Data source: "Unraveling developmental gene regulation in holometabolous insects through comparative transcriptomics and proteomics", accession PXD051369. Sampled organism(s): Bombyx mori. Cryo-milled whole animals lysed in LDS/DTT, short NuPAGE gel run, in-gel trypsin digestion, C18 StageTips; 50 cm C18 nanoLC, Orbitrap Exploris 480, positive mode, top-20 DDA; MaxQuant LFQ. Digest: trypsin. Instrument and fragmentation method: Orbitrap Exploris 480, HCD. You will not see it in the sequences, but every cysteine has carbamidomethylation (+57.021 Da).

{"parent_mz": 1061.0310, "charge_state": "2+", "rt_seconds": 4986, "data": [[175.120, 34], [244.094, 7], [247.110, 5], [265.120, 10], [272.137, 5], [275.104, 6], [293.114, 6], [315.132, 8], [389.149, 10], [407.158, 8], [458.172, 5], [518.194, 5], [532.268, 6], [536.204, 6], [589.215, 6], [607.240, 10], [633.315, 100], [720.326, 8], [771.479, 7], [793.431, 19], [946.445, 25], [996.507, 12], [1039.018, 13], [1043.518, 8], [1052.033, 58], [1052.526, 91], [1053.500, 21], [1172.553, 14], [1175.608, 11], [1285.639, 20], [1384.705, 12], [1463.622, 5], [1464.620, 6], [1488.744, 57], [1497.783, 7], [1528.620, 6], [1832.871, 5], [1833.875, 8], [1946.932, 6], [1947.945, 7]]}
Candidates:
1) EYNEALVLSRPTDTWGNR, probability 0.99
Mods: none
Molecular formula: C92H141N27O31
Matched intensity: 86%
Bond coverage: 10 of 17
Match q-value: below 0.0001
Peak assignments: y1 (175.120) | int(NE) (244.094) | a2 (265.120) | y2-NH3 (272.137) | b2-H2O (275.104) | b2 (293.114) | int(NEA) (315.132) | b3-H2O (389.149) | b3 (407.158) | b4-H2O (518.194) | y4 (532.268) | b4 (536.204) | b5 (607.240) | y5 (633.315) | b6 (720.326) | y14++ (793.431) | y8 (946.445) | y17++ (996.507) | p-H2O++ (1052.033) | p-NH3++ (1052.526) | y10-NH3 (1172.553) | b10 (1175.608) | y11-NH3 (1285.639) | y12-NH3 (1384.705) | b13 (1488.744) | y13-NH3 (1497.783) | b17 (1946.932) | b17 M+1 (1947.945)